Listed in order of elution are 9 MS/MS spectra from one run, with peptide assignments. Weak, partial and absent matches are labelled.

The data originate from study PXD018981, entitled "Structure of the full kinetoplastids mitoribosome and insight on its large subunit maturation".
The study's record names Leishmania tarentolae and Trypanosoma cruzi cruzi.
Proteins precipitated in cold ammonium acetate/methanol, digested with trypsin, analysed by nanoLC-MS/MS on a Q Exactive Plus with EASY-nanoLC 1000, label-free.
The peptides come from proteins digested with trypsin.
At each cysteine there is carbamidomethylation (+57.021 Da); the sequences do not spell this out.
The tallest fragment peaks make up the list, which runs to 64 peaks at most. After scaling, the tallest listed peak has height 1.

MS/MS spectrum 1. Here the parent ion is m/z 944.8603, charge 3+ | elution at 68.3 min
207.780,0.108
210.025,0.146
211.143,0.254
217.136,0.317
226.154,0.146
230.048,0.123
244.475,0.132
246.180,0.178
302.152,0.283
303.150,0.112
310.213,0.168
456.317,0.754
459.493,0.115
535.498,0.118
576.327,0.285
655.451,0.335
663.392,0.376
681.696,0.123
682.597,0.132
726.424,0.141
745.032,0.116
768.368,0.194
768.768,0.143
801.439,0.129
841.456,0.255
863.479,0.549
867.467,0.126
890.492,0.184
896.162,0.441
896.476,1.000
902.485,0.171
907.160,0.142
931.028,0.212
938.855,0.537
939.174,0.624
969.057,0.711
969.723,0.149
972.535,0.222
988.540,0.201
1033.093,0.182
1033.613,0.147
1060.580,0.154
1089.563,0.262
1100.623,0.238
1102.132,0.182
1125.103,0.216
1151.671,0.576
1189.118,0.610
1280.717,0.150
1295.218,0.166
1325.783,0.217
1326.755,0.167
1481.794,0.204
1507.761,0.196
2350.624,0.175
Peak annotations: [(246.180, "y2"), (456.317, "y4"), (655.451, "y6"), (972.535, "y9"), (1100.623, "y10"), (1325.783, "y12"), (663.392, "y12^2"), (969.057, "y18^2"), (1033.093, "y19^2"), (863.479, "y24^3"), (907.160, "y25^3"), (302.152, "b3"), (768.368, "b7"), (896.476, "b8"), (931.028, "b17^2"), (988.540, "b18^2"), (1089.563, "b20^2"), (1125.103, "b21^2"), (1189.118, "b22^2"), (217.136, "a2"), (938.855, "parent-H2O^3"), (939.174, "parent-NH3^3"), (211.143, "int. PL"), (226.154, "int. KP"), (310.213, "int. PLV")]
Best match: IMGLDTHKPVVSQTPKKDSDAKPLVK 90%
Mods: none
Precursor mass error: +0.4 ppm
Measured neutral mass: 2831.559 Da
Residues the ladder does not order: L4-H7, P9-T14, P15-K16, S19-D20, P23-L24, V25-K26

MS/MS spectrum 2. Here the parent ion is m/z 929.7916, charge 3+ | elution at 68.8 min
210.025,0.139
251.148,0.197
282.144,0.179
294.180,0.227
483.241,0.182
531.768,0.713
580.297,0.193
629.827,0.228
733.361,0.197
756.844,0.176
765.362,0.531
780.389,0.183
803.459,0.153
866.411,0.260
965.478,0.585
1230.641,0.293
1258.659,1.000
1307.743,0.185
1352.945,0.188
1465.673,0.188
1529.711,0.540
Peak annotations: [(780.389, "y6"), (1529.711, "y13"), (765.362, "y13^2"), (251.148, "b2"), (866.411, "b8"), (965.478, "b9"), (483.241, "b9^2"), (531.768, "b10^2"), (580.297, "b11^2"), (1258.659, "b12"), (629.827, "b12^2"), (756.844, "y13-NH3^2"), (733.361, "b7-H2O"), (294.180, "int. VPP")]
Best match: LHTAGRDDVPPVPTTATYDTEQM[Oxidation]KK 90%
Mods: oxidation on M23
Precursor mass error: -0.6 ppm
Measured neutral mass: 2786.353 Da
Residues the ladder does not order: L1-H2, T3-D8, P13-D19, T20-K25

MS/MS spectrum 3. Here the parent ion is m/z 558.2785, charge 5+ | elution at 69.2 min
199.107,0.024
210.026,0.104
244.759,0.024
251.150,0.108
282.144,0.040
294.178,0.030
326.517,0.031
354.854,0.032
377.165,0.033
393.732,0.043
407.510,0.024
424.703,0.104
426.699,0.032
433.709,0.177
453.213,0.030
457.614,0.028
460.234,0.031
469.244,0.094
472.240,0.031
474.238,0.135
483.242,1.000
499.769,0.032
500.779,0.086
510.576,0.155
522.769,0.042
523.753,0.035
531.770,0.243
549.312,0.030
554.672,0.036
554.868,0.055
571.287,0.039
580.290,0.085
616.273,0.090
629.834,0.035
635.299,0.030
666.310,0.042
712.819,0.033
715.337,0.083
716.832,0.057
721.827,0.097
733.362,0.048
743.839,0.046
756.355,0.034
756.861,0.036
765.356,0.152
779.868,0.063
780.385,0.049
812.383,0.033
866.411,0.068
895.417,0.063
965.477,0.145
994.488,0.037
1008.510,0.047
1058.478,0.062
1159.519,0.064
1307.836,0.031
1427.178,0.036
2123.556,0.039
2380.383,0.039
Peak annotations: [(780.385, "y6"), (895.417, "y7"), (1058.478, "y8"), (1159.519, "y9"), (666.310, "y11^2"), (716.832, "y12^2"), (765.356, "y13^2"), (510.576, "y13^3"), (251.150, "b2"), (866.411, "b8"), (433.709, "b8^2"), (965.477, "b9"), (483.242, "b9^2"), (531.770, "b10^2"), (354.854, "b10^3"), (580.290, "b11^2"), (629.834, "b12^2"), (994.488, "y8-CH4SO"), (733.362, "y13-CH4SO^2"), (756.355, "y13-H2O^2"), (424.703, "b8-H2O^2"), (474.238, "b9-H2O^2"), (522.769, "b10-H2O^2"), (571.287, "b11-H2O^2"), (554.672, "parent-H2O^5"), (554.868, "parent-NH3^5"), (199.107, "int. PT"), (294.178, "int. VPP"), (472.240, "int. PTTAT"), (635.299, "int. PTTATY"), (756.861, "y13-H2O^2 iso1")]
Best match: LHTAGRDDVPPVPTTATYDTEQM[Oxidation]KK 99%
Mods: oxidation on M23
Precursor mass error: +0.6 ppm
Measured neutral mass: 2786.356 Da
Residues the ladder does not order: L1-H2, T3-D8, T15-A16, T20-K25

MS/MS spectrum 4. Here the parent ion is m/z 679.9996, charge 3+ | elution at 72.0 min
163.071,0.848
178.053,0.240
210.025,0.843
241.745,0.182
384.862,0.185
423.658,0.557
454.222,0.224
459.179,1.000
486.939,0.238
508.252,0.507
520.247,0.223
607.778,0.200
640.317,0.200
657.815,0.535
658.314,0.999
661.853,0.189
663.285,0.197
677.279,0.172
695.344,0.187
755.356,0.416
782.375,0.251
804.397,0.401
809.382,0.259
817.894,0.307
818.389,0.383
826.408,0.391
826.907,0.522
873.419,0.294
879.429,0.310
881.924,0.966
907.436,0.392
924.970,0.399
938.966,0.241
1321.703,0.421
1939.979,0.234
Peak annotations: [(163.071, "y2"), (907.436, "y17^2"), (755.356, "b7"), (782.375, "b14^2"), (817.894, "b15^2"), (881.924, "b16^2"), (809.382, "b15-NH3^2"), (873.419, "b16-NH3^2"), (818.389, "b15^2 iso1")]
Best match: [Gln->pyro-Glu]-QIKGTEDTPDNRPQAQISG 90%
Mods: cyclisation to pyroglutamate on the N-terminus
Precursor mass error: +0.3 ppm
Measured neutral mass: 2036.977 Da
Residues the ladder does not order: Q1-I2, K3-D7, T8-Q14, S18-G19

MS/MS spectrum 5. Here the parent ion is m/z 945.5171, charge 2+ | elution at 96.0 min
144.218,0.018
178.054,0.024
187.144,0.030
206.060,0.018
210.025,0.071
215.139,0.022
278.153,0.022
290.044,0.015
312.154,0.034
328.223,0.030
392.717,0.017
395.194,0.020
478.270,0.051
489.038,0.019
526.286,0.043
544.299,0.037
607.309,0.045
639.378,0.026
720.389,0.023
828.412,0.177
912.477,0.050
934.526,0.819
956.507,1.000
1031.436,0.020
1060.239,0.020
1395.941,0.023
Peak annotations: -
Best match: no peptide assigned
Measured neutral mass: 1889.020 Da

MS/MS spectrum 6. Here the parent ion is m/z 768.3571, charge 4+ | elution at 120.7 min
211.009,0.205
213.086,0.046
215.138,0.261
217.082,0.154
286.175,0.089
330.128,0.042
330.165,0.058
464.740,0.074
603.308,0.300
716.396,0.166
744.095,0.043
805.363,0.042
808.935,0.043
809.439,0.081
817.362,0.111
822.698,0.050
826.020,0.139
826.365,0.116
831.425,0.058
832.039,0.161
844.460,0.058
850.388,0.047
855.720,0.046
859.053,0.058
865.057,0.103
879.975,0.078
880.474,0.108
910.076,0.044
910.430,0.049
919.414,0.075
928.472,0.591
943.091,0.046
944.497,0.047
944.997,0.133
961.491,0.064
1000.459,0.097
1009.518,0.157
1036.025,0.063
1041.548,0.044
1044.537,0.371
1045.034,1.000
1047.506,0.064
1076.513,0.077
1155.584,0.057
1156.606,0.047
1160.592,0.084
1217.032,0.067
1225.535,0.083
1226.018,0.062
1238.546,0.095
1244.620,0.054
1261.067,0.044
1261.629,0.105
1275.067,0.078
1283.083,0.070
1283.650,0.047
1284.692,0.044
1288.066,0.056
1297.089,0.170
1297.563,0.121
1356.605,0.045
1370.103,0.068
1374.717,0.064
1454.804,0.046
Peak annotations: -
Best match: no confident match
Measured neutral mass: 3069.399 Da

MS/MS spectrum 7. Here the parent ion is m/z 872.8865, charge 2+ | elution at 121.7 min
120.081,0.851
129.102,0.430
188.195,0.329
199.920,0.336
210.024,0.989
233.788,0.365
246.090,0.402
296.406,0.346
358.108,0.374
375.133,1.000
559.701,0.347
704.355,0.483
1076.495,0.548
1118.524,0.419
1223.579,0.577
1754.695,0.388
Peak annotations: [(1076.495, "y9"), (1223.579, "y10"), (246.090, "b2"), (375.133, "b3"), (129.102, "y1-H2O"), (358.108, "b3-NH3"), (120.081, "immonium F")]
Best match: MNEFFDCELNGQLK 90%
Mods: only the fixed ones
Precursor mass error: -0.7 ppm
Measured neutral mass: 1743.758 Da
Residues the ladder does not order: M1-N2, D6-K14

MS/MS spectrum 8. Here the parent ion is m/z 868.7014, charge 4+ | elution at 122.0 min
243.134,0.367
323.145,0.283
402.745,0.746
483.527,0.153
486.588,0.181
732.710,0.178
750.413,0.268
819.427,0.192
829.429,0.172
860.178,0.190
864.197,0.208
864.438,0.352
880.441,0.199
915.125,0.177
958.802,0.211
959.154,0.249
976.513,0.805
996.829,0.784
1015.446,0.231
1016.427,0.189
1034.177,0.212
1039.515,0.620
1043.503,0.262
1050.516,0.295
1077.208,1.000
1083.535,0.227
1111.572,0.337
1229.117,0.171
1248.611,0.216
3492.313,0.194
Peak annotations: -
Best match: unknown
Measured neutral mass: 3470.776 Da

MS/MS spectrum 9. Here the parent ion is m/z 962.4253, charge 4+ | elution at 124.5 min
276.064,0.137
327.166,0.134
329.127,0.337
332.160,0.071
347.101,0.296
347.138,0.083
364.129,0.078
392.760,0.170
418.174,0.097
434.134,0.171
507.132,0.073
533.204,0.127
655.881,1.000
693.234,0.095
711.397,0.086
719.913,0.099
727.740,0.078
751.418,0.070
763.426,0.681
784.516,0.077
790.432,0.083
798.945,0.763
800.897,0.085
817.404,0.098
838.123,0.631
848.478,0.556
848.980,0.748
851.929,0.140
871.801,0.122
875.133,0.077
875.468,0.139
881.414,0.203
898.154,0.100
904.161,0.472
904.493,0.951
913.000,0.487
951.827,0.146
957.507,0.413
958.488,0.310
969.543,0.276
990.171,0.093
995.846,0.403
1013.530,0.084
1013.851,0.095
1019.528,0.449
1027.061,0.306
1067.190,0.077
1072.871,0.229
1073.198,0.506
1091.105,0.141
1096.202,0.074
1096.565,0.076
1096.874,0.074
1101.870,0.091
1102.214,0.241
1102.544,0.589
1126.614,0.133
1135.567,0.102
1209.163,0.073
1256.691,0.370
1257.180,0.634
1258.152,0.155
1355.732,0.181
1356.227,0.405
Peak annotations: -
Best match: unidentified
Measured neutral mass: 3845.672 Da